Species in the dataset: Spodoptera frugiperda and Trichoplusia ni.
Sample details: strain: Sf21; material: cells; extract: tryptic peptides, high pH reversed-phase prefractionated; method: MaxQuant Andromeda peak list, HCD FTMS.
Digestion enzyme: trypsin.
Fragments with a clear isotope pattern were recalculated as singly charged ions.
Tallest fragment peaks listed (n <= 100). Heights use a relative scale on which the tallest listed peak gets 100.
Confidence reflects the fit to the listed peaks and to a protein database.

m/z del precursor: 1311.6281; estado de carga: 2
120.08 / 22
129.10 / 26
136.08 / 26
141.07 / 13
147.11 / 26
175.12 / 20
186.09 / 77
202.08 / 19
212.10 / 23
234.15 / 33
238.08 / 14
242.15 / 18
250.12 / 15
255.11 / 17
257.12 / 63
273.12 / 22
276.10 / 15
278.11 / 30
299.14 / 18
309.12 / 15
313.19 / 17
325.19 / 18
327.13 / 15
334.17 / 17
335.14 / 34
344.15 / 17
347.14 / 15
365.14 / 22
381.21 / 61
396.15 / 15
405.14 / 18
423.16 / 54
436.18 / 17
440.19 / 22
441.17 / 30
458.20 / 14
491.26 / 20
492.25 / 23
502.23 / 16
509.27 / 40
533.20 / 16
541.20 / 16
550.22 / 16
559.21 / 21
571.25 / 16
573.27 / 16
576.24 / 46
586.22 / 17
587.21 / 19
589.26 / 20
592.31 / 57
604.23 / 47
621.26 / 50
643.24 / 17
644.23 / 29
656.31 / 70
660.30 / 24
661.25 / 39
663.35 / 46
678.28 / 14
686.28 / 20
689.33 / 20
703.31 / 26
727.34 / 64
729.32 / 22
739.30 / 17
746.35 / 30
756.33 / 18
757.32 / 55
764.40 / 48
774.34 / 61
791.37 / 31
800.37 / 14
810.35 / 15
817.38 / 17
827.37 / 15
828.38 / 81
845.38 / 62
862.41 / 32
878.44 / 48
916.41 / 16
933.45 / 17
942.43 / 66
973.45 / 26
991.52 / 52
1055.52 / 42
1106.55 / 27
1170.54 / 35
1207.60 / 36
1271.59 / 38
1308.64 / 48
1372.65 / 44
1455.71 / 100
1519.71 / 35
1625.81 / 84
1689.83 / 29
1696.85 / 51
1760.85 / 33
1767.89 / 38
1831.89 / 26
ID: ANASNYGLAAGIFTTDLNTAM[Oxidation]QFSK
Confidence: secure, 99%
Calculated monoisotopic mass: 2621.2432 Da
Share of listed intensity explained: 76%
Backbone bonds with an ion: 22 of 24
Residues the ladder does not order: A1-N2, G11-I12
Annotation: imm. F at 120.08, y1-H2O at 129.10, imm. Y at 136.08, y1 at 147.11, b2 at 186.09, int. SN at 202.08, y2 at 234.15, int. GLA at 242.15, int. NY-CO at 250.12, int. NAS-H2O at 255.11, b3 at 257.12, int. NAS at 273.12, int. M[Oxidation]Q at 276.10, int. NY at 278.11, int. GLAA at 313.19, b4-NH3 at 327.13, int. YGL at 334.17, int. NYG at 335.14, b4 at 344.15, int. AM[Oxidation]Q at 347.14, int. SNY at 365.14, y3 at 381.21, int. ASNY at 436.18, b5-H2O at 440.19, b5-NH3 at 441.17, b5 at 458.20, y4-H2O at 491.26, y4-NH3 at 492.25, y4 at 509.27, y5-CH4SO at 592.31, b6-NH3 at 604.23, b6 at 621.26, y5 at 656.31, b7-NH3 at 661.25, y6-CH4SO at 663.35, b7 at 678.28, y6 at 727.34, y7-CH4SO at 764.40, b8-NH3 at 774.34, b8 at 791.37, y7 at 828.38, b9-NH3 at 845.38, b9 at 862.41, y8-CH4SO at 878.44, b10-NH3 at 916.41, b10 at 933.45, y8 at 942.43, b11-NH3 at 973.45, y9-CH4SO at 991.52, y9 at 1055.52, y10-CH4SO at 1106.55, y10 at 1170.54, y11-CH4SO at 1207.60, y11 at 1271.59, y12-CH4SO at 1308.64, y12 at 1372.65, y13-CH4SO at 1455.71, y13 at 1519.71, y15-CH4SO at 1625.81, y15 at 1689.83, y16-CH4SO at 1696.85, y16 at 1760.85, y17-CH4SO at 1767.89, y17 at 1831.89